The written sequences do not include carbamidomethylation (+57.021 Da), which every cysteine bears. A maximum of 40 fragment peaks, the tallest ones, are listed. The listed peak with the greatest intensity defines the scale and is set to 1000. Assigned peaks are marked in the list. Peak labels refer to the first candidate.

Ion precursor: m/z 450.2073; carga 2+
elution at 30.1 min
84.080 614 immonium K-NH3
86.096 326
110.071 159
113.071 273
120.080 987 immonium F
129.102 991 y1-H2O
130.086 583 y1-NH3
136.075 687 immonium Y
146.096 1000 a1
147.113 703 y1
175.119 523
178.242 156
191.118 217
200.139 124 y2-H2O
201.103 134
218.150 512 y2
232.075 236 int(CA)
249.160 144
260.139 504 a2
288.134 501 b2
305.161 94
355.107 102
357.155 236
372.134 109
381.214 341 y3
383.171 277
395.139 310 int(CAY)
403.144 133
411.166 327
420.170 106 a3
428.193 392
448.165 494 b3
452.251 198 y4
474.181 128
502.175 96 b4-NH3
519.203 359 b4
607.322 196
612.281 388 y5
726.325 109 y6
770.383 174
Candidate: (+26)-FNCAYAK
Certainty: probable
Mods: an acetaldehyde adduct on the N-terminus
Calculated monoisotopic mass: 898.4007 Da
Error: -0.8 ppm
Matched intensity: 71%
Cleavages seen: 6 of 6
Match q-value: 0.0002
Stretches of unproven order: none

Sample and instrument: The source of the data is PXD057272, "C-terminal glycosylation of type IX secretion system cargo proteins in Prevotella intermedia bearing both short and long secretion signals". The sample originates from Prevotella intermedia ATCC 25611 = DSM 20706. Protein cleavage by trypsin. MS instrument: Orbitrap Fusion Lumos.